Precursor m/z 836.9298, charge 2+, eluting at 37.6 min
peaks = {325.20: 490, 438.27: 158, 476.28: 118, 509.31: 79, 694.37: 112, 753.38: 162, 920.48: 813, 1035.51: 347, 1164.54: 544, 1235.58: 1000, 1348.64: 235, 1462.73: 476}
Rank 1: PLNLAEDPEAFSELK
Match probability: 99%
Modifications: none
Molecular formula: C75H117N17O26
Calculated monoisotopic mass: 1671.8356 Da
Intensity explained: 89%
Backbone bonds with an ion: 8 of 14
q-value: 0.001
Neutral mass: 1671.845 Da
Residues the ladder does not order: P1-L2, P8-E9, A10-F11, S12-K15
Ions assigned: 1235.58 [y11] | 920.48 [y8] | 1164.54 [y10] | 1462.73 [y13] | 1035.51 [y9] | 1348.64 [y12] | 753.38 [b7] | 438.27 [b4] | 476.28 [y4] | 694.37 [y6] | 509.31 [b5]

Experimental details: This one is from Arabidopsis thaliana. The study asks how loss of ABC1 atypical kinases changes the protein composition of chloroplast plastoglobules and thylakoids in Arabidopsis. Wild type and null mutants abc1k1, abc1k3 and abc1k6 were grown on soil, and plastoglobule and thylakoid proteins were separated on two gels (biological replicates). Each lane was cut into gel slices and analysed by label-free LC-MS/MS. Sample details: strain: Col-0; time: 2.5 weeks growth; medium: soil, 16 hour photoperiod. Peptides were generated by digestion with trypsin. The data come from Q Exactive.